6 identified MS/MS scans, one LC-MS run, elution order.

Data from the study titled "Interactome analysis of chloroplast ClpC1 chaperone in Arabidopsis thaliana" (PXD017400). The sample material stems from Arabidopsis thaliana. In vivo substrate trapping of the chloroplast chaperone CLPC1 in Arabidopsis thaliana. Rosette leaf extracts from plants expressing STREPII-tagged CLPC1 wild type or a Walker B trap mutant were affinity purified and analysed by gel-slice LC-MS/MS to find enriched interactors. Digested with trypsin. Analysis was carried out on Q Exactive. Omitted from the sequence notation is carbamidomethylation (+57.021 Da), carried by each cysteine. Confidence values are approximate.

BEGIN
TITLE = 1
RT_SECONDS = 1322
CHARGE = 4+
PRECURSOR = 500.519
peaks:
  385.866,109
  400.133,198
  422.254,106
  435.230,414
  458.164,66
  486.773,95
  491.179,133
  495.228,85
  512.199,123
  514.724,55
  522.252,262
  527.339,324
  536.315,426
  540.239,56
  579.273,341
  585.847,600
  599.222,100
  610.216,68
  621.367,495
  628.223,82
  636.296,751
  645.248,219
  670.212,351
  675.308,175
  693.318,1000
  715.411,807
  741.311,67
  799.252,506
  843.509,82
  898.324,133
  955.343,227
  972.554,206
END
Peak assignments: y(6) at 715.41, y(7) at 843.51, y(7)^2+ at 422.25, y(8) at 972.55, y(8)^2+ at 486.77, y(9)^2+ at 536.32, y(10)^2+ at 585.85, y(11)^2+ at 621.37, b(6) at 645.25, b(6)-NH3 at 628.22, b(7)-NH3 at 741.31
Peptide matches:
1) SNEAENIAVVEKPLKSDR: 0.90
Theoretical neutral mass: 1998.0382 Da
Explained intensity: 37%
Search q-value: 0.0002
Order not shown by the fragments: S1-N6, P13-R18

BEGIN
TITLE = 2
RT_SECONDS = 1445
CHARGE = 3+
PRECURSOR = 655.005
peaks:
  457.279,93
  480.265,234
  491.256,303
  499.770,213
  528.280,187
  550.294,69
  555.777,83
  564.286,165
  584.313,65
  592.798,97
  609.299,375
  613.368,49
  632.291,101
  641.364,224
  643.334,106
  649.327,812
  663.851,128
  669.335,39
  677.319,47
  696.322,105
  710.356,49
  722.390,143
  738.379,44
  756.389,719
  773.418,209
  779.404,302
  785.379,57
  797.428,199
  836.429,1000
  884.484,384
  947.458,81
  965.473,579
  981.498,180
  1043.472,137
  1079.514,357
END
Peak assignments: y(4) at 480.27, y(5) at 609.30, y(6) at 722.39, y(7) at 779.40, y(8) at 836.43, y(9) at 965.47, y(10) at 1079.51, b(4) at 528.28, b(5) at 641.36, b(6) at 756.39, b(7) at 884.48, b(8)^2+ at 499.77, b(9)^2+ at 564.29, b(10)^2+ at 592.80, y(9)-H2O at 947.46, b(6)-H2O at 738.38, b(8)-NH3 at 981.50, b(8)-NH3^2+ at 491.26, b(9)-NH3^2+ at 555.78, b(12)-NH3^2+ at 669.34, a(5) at 613.37, prec-NH3^3+ at 649.33
Peptide matches:
1) LREEIDKNEGGLEAFSR: 0.99
Theoretical neutral mass: 1961.9807 Da
Explained intensity: 83%
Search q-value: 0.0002
Order not shown by the fragments: L1-E4, A14-R17

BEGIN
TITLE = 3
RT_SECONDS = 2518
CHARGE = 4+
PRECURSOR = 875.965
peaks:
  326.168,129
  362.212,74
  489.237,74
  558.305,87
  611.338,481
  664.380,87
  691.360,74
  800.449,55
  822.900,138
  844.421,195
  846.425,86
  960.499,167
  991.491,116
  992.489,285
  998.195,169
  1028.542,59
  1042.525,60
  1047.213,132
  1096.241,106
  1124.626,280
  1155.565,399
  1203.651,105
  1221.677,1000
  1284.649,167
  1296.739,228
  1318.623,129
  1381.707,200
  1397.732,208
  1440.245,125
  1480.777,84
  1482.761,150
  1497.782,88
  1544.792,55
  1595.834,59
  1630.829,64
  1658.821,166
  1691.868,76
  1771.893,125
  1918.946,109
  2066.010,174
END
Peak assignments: y(4) at 558.31, y(6) at 800.45, y(9) at 1124.63, y(10) at 1221.68, y(10)^2+ at 611.34, y(11) at 1381.71, y(11)^2+ at 691.36, y(12) at 1482.76, y(13) at 1595.83, y(25)^2+ at 1440.25, y(25)^3+ at 960.50, y(26)^3+ at 998.20, y(27)^3+ at 1047.21, y(28)^3+ at 1096.24, b(3) at 362.21, y(29)-NH3^2+ at 1691.87, internal-PPNINK at 664.38
Peptide matches:
1) TLFFLSDDSTLRPVAIELTCPPNINKPQWK: 0.90
Theoretical neutral mass: 3499.8174 Da
Explained intensity: 51%
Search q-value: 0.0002
Order not shown by the fragments: T1-L2, S6-E17, P22-I24, N25-K26, P27-K30

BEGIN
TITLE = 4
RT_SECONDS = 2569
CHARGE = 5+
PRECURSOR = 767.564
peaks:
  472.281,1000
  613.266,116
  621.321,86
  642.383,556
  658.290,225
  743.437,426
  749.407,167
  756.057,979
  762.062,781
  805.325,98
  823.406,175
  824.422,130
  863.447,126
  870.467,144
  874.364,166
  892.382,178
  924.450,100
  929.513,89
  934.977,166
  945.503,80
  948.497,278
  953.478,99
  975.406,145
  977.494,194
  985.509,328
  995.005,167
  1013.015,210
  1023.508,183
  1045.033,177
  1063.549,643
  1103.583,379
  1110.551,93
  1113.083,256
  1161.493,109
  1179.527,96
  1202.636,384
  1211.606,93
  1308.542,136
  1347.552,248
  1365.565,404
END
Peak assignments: y(4) at 472.28, y(6) at 642.38, y(7) at 743.44, y(8) at 929.51, y(10) at 1103.58, y(11) at 1202.64, y(17)^2+ at 948.50, y(18)^2+ at 1013.02, y(19)^2+ at 1063.55, y(20)^2+ at 1113.08, b(8) at 892.38, b(12) at 1308.54, b(13) at 1365.57, b(15)^2+ at 805.33, b(6)-H2O at 658.29, b(8)-H2O at 874.36, b(9)-H2O at 975.41, b(11)-H2O at 1161.49, b(13)-H2O at 1347.55
Peptide matches:
1) EMSKAESETGEEGPM[+15.9949]VTESDIQHIVSSWTGIPVEK: 0.90
Theoretical neutral mass: 3832.7659 Da
Explained intensity: 57%
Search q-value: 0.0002
Order not shown by the fragments: E1-E8, T9-E12, P14-M15, S19-I24, G30-I31, P32-K35

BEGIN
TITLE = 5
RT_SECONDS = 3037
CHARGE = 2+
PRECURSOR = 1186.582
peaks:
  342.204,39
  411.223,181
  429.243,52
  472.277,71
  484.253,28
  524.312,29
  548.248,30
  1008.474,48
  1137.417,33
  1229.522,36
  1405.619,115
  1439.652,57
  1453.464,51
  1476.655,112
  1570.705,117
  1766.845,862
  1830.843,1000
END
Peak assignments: y(4) at 548.25, y(11) at 1405.62, y(12) at 1476.66, y(16) at 1830.84, b(3) at 342.20, y(4)-CH4SO at 484.25, y(16)-CH4SO at 1766.85, b(4)-H2O at 411.22, b(5)-H2O at 524.31
Peptide matches:
1) DILSIPVSAAAFDYVFDM[+15.9949]EPR: 0.90
Theoretical neutral mass: 2371.1406 Da
Explained intensity: 84%
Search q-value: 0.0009
Order not shown by the fragments: D1-L3, S4-I5, P6-A9, A11-D17, M18-R21

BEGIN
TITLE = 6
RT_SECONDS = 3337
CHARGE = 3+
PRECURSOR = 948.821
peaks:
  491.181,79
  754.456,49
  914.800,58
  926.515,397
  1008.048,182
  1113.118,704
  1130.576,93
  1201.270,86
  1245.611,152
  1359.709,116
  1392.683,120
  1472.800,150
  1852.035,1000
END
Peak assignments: y(9) at 1130.58, y(10) at 1245.61, y(16) at 1852.04, y(16)^2+ at 926.52, y(17)^2+ at 1008.05, y(19)^2+ at 1113.12, b(4) at 491.18
Peptide matches:
1) [+42.0106]-SM[+15.9949]VDEPLYPIAVLIDELKNDDIQR: 0.90
Theoretical neutral mass: 2843.4263 Da
Explained intensity: 82%
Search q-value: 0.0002
Order not shown by the fragments: S1-D4, P6-L7, P9-I14, E16-R24